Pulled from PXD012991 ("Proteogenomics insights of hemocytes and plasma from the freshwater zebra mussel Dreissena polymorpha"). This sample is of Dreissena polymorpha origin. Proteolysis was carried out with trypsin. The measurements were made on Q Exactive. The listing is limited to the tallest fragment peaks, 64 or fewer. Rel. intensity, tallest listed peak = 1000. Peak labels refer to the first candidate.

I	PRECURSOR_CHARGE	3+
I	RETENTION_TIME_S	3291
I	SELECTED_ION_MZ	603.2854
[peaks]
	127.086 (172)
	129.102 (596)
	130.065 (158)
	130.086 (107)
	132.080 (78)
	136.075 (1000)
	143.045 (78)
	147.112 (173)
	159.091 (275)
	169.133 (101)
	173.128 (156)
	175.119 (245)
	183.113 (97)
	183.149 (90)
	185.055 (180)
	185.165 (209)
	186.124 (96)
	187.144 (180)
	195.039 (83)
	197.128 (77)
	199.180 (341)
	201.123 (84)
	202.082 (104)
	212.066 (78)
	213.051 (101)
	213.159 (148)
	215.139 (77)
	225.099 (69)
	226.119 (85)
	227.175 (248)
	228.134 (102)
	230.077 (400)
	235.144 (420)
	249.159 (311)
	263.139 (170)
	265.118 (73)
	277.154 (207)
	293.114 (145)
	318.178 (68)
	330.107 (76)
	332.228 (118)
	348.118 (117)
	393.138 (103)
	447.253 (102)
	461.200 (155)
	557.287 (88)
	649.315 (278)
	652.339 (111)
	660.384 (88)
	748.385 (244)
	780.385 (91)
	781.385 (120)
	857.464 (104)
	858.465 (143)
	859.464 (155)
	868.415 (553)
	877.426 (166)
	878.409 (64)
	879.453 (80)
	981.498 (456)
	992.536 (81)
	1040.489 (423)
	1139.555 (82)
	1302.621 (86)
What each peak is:
136.075 imm(Y)
129.102 y1-H2O
1040.489 y9
230.077 b2
649.315 y6
748.385 y7
147.112 y1
877.426 y8
332.228 y3
130.086 y1-NH3
202.082 a2
393.138 b3
447.253 y4
213.051 b2-NH3
1302.621 y11
1139.555 y10
212.066 b2-H2O
Best candidate: DNYIYVYEVSDDGKK (very high, 99%)
PTMs: none
Precursor mass error: +1.7 ppm
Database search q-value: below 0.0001
From protein: Echinoderm microtubule-associated protein-like 2 (DPMN_101980, A0A9D4LKE9)
Location: 656-670
Protein's organism: Dreissena polymorpha
Precursor neutral mass: 1806.834 Da
Order not fixed by the main ion series: D1-N2, S10-D11, G13-K14